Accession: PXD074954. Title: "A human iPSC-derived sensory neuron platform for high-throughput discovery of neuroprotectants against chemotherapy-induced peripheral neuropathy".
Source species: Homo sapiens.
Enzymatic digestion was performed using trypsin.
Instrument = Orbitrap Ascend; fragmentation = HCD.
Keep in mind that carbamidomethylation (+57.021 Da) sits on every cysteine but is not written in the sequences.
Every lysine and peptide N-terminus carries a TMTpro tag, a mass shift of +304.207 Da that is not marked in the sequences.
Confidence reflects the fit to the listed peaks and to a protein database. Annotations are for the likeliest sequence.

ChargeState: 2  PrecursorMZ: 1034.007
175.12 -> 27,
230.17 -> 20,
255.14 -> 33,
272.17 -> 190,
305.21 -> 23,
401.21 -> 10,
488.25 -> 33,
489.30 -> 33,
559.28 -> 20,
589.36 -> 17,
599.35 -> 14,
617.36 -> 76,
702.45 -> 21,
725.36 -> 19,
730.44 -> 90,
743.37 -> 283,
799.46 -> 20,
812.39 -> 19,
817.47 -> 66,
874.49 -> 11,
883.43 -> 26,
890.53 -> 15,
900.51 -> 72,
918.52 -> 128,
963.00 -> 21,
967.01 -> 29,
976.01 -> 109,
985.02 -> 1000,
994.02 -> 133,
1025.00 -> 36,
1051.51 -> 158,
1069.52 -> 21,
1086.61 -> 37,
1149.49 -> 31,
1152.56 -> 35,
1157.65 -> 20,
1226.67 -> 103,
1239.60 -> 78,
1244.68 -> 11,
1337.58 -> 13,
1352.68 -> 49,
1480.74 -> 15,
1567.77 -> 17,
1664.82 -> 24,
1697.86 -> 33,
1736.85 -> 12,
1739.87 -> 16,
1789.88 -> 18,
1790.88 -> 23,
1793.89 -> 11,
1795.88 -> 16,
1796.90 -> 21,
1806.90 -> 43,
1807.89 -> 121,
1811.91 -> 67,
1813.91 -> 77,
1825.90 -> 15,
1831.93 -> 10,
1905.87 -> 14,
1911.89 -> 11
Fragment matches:
- y1 +R, 175.12
- y2 +P, 272.17
- y3 +E, 401.21
- y4 +S, 488.25
- y5 +A, 559.28
- y7 +PS, 743.37
- y11, 1149.49
- y13 +ST, 1337.58
- b2 +PS, 489.30
- b3 +Q, 617.36
- b4 +L, 730.44
- b5 +S, 817.47
- b6 +T, 918.52
- b8 +PA, 1086.61
- b9 +A, 1157.65
- y2-NH3, 255.14
- y7-H2O, 725.36
- y8-H3PO4, 812.39
- y9-H3PO4, 883.43
- y11-H3PO4, 1051.51
- y12-H3PO4, 1152.56
- y13-H3PO4, 1239.60
- y14-H3PO4, 1352.68
- y15-H3PO4, 1480.74
- y16-H3PO4, 1567.77
- b3-H2O, 599.35
- b5-H2O, 799.46
- b6-H2O, 900.51
- b10-H3PO4, 1226.67
- b15-H3PO4, 1697.86
- a3, 589.36
- a4, 702.45
- a6, 890.53
- prec-H3PO4 2+, 985.02
- prec-H2O 2+, 1025.00
- tag ion, 305.21
Assignment: PSQLSTPAAS[Phospho]PSASEPR
Posterior probability: 90%
Runners-up: PSQLSTPAASPS[Phospho]ASEPR - 5%
PTMs: phosphorylation on S10
Molecular formula: C78[13C]7H141N22[15N]2O33P
Calculated mass: 2066.0006 Da
Bond coverage: 13 of 16
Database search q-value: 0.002
Protein match: F-box/WD repeat-containing protein 9 (FBXW9, Q5XUX1)
Residues: 50-66
Protein's organism: Homo sapiens
Neutral mass: 2065.999 Da
Residues whose order the peaks leave open: P1-S2, P7-A8, P11-S12